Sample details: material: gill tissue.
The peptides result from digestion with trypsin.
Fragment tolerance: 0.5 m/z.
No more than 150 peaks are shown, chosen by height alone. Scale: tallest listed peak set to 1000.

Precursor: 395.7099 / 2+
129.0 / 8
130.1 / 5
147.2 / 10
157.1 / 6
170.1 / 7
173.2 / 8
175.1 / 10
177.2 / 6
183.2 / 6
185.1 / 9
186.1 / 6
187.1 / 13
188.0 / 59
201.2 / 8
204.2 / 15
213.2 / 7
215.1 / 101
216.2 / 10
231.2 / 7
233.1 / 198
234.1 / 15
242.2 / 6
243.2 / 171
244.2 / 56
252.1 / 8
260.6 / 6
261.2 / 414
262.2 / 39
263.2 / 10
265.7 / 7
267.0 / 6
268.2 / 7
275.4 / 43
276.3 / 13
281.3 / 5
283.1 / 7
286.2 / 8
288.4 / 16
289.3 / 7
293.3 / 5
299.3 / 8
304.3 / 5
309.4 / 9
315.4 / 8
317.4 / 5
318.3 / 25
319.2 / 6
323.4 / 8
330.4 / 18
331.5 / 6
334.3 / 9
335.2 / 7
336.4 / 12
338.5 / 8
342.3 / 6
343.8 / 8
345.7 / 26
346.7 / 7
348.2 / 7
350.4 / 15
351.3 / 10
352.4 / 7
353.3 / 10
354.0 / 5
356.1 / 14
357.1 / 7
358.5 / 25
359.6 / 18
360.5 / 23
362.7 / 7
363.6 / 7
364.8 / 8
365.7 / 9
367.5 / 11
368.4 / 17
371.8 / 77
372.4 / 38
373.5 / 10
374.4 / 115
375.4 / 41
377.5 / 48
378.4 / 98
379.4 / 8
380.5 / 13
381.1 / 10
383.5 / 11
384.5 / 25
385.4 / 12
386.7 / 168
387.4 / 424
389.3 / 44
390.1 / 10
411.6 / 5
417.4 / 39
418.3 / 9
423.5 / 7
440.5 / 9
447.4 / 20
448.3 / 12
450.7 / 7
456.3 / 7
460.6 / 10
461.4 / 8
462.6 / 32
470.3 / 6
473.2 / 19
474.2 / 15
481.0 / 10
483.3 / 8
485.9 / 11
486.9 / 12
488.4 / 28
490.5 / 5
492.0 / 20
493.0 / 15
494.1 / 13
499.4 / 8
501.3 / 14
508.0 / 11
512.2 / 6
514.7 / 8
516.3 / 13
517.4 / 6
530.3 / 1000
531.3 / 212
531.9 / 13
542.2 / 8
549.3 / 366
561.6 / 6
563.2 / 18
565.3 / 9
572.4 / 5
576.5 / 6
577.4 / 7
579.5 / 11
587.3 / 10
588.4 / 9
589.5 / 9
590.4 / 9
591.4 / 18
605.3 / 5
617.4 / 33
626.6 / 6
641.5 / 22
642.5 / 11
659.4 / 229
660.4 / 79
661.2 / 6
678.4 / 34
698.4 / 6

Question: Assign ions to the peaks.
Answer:
275.4 y3
374.4 y4
530.3 y6
659.4 y7
261.2 b2
318.3 b3
417.4 b4
641.5 y7-18
243.2 b2-18
233.1 a2
389.3 a4
488.4 a5
386.7 parent-18(2+)
375.4 y4 13C
418.3 b4 13C
531.3 y6 13C
642.5 y7-18 13C
660.4 y7 13C

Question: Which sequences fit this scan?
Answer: MEGVVAGK (confident, 98%)

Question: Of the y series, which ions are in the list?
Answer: y3, y4, y6 and y7.

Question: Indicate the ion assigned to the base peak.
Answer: Ion: y6. m/z: 530.3. Corresponds to the last 6 residues (GVVAGK), charge 1+.

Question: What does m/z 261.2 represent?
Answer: It is b2 at m/z 261.2: the first 2 residues (ME), charge 1+.